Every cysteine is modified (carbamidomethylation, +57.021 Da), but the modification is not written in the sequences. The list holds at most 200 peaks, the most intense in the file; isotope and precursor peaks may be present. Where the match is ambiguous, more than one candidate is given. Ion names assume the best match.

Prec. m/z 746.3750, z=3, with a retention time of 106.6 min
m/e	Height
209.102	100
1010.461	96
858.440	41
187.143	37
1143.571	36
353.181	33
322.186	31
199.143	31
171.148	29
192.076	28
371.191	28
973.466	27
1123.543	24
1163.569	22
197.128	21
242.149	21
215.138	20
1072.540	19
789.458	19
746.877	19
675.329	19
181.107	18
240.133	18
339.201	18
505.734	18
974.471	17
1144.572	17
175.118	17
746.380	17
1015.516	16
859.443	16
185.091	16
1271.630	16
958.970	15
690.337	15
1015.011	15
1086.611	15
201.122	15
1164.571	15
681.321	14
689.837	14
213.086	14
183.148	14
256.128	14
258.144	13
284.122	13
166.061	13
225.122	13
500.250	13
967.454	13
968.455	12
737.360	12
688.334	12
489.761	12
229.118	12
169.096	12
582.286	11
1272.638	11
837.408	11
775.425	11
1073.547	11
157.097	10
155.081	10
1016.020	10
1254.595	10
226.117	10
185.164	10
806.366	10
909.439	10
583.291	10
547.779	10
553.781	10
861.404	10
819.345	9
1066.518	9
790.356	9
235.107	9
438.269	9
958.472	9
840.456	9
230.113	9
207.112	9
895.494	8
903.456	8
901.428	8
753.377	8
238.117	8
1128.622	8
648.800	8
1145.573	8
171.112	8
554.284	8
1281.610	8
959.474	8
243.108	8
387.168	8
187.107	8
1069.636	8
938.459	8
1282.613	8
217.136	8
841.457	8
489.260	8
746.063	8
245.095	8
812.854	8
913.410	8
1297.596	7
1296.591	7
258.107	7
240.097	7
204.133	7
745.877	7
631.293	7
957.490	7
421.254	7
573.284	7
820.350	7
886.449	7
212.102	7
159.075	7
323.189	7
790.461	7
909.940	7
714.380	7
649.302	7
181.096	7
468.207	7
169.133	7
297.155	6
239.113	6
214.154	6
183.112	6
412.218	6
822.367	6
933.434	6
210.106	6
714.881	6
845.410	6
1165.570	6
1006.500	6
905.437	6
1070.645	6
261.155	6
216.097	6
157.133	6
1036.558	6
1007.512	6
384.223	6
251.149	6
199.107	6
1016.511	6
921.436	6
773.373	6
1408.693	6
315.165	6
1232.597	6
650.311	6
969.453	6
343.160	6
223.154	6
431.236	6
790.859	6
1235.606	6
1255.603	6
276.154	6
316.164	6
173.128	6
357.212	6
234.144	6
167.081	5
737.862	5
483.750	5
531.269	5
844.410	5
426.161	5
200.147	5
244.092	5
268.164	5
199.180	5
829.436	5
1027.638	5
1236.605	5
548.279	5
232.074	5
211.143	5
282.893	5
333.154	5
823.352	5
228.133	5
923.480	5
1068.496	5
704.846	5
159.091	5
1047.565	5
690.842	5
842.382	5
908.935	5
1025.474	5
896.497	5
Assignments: y1 175.118, y3 431.236, y5 688.334, y7 858.440, y8 973.466, y9 1072.540, y10 1143.571, y11 1271.630, y12 1408.693, y12++ 704.846, y15++ 908.935, y16++ 958.472, y17++ 1015.011, b2 209.102, b3 322.186, b4 421.254, b7 829.436, b8++ 483.750, b9++ 547.779, b12++ 690.337, y11-NH3 1254.595, y17-NH3++ 1006.500, b17-H2O++ 958.970, a2 181.107, precursor+++ 746.380, int. AVDG 343.160, int. IQE-H2O 353.181, int. IQE 371.191, b2 isotope 210.106, b3 isotope 323.189, b9++ isotope 548.279, b12++ isotope 690.842, y7 isotope 859.443, y15++ isotope 909.439, y15++ 2nd isotope 909.940, b17-H2O++ isotope 959.474, y8 isotope 974.471, y17++ isotope 1015.516, y17++ 2nd isotope 1016.020, y9 isotope 1073.547, y10 isotope 1144.572, y10 2nd isotope 1145.573, y11-NH3 isotope 1255.603, y11 isotope 1272.638
Likeliest peptide: AHIVFNFHQAVDGIQEQQR
Est. probability: 99%
Mods: none
Chemical formula: C99H149N31O29
Calculated mass: 2236.1137 Da
Mass error: -4.7 ppm
Intensity explained: 31%
Backbone bonds with an ion: 12 of 18
Taxon: Sparus aurata
Measured neutral mass: 2236.103 Da
Residues whose order the peaks leave open: A1-H2, F5-F7, G13-I14, Q15-E16

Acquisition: organism=Sparus aurata. Experimental condition: material: skin mucus; treatment: hypoxia. The peptides come from proteins digested with trypsin. Spectrometer: Q Exactive.